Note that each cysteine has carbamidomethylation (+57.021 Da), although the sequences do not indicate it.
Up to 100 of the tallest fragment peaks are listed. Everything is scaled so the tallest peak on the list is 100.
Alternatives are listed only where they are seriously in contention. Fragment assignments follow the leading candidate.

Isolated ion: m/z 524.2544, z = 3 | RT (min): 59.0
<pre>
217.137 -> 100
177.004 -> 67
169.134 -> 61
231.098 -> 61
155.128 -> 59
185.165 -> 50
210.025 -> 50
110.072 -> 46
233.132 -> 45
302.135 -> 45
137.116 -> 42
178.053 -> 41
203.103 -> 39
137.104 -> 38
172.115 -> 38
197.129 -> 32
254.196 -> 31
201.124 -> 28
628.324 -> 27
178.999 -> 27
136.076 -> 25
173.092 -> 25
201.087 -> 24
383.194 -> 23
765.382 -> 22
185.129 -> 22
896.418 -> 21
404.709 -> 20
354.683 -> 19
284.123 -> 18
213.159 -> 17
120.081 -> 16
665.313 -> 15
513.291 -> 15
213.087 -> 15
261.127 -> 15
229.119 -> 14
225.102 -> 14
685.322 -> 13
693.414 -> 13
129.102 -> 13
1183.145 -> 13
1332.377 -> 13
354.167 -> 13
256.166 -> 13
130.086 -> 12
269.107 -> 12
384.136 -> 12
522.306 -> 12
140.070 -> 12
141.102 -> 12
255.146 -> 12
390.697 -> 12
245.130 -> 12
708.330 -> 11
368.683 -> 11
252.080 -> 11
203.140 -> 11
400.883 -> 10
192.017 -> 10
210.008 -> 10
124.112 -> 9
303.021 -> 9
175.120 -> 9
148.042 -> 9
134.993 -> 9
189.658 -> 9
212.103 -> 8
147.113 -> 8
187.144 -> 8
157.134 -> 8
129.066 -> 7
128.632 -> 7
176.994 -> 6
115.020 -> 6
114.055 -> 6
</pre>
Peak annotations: 155.128: y1 | 254.196: y2 | 513.291: y4 | 628.324: y5 | 765.382: y6 | 383.194: y6++ | 896.418: y7 | 261.127: b2 | 137.116: y1-H2O | 197.129: b2-CH4SO | 233.132: a2 | 110.072: Imm-H
Match: M(+15.99)LTEAIMHDCVVK(+8.01)
Probability correct: 95%
Molecular formula: C59[13C]6H111N15[15N]2O21S3; Calculated mass: 1569.7445 Da; Mass error: -2.0 ppm; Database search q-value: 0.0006; Neutral mass: 1569.741 Da; Residues the ladder does not order: M1-L2, T3-I6, C10-V11

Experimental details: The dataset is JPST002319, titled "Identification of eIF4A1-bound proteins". Species sampled: Homo sapiens. SILAC labelling (light naive, heavy SBP-eIF4A1); streptavidin pulldown from lysates; pulldowns pooled; LC-MS/MS on Q Exactive. Sample conditions: strain: HEK293; material: cells; extract: streptavidin pulldown; silac mix: light naive cells vs heavy SBP-tagged eIF4A1-expressing cells. Protease for the digest: trypsin. Instrument for these spectra: Q Exactive.